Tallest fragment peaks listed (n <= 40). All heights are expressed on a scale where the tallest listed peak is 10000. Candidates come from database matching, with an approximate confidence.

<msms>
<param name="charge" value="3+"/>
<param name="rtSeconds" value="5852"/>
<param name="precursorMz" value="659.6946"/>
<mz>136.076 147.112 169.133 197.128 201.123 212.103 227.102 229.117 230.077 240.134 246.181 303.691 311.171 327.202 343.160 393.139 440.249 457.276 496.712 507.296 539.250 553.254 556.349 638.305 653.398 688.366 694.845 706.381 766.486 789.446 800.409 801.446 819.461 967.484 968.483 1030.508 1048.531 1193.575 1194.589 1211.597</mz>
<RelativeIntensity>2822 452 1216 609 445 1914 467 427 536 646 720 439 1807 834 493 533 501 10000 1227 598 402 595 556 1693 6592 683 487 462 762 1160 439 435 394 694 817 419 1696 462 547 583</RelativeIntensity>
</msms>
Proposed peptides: {"EKFTSLLNDYLPVPNVK": "99%"}
Calculated mass: 1976.0619 Da | Error: +0.0 ppm | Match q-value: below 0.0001 | Taxon: Streptococcus mutans | Neutral mass: 1976.062 Da
Fragment assignments:
- 136.076: immonium Y
- 147.112: y(1)
- 169.133: int(PV-CO)
- 197.128: int(PV)
- 201.123: int(SL)
- 212.103: int(PN)
- 230.077: int(ND)
- 240.134: b(2)-H2O
- 246.181: y(2)
- 311.171: int(VPN)
- 327.202: y(6)++
- 343.160: int(LND)
- 393.139: int(NDY)
- 440.249: y(4)-NH3
- 457.276: y(4)
- 507.296: int(PVPNV)
- 556.349: y(5)
- 653.398: y(6)
- 688.366: b(6)-H2O
- 706.381: b(6)
- 766.486: y(7)
- 801.446: b(7)-H2O
- 819.461: b(7)
- 1030.508: b(9)-H2O
- 1048.531: b(9)
- 1193.575: b(10)-H2O
- 1211.597: b(10)

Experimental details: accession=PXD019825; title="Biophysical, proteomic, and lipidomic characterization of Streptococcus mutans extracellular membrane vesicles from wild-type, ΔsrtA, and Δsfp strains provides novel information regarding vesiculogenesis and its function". Sample species: Streptococcus mutans serotype C. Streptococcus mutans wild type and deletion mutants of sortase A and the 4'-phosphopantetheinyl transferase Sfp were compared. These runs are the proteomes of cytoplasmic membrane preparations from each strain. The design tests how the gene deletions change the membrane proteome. Experimental condition: material: cytoplasmic membrane; medium: Terleckyj defined medium; genotype: wild type. Proteins were cut into peptides with trypsin. The data come from Q Exactive HF.